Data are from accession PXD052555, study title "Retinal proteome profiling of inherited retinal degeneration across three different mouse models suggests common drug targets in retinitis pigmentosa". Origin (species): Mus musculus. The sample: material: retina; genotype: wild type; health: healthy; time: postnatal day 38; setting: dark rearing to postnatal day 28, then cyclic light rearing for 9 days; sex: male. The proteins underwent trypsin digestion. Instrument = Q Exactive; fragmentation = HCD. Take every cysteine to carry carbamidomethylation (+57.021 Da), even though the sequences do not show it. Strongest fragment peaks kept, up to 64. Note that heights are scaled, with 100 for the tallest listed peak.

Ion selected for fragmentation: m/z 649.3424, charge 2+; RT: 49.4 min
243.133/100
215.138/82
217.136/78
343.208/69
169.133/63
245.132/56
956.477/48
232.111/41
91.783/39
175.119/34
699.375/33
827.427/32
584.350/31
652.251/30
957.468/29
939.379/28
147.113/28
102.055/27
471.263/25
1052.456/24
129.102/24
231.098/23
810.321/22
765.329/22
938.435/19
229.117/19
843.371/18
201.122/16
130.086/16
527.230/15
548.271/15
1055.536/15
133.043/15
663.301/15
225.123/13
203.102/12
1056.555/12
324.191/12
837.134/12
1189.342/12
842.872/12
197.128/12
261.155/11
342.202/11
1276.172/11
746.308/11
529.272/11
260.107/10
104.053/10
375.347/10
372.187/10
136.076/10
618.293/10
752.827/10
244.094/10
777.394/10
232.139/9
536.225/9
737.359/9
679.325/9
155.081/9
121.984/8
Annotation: y1 = 175.119, y3 = 343.208, y4 = 471.263, y5 = 584.350, y6 = 699.375, y8 = 956.477, y9 = 1055.536, b2 = 243.133, b3 = 342.202, b2-H2O = 225.123, b3-H2O = 324.191, b8-NH3 = 938.435, a1 = 102.055, a2 = 215.138
Peptide matches: {"ELVEQDIQPAR": "firm, 99%"}
PTMs: none | Molecular formula: C55H92N16O20 | Calculated monoisotopic mass: 1296.6674 Da | Precursor mass error: +2.2 ppm | Matched intensity: 36% | Neutral mass: 1296.670 Da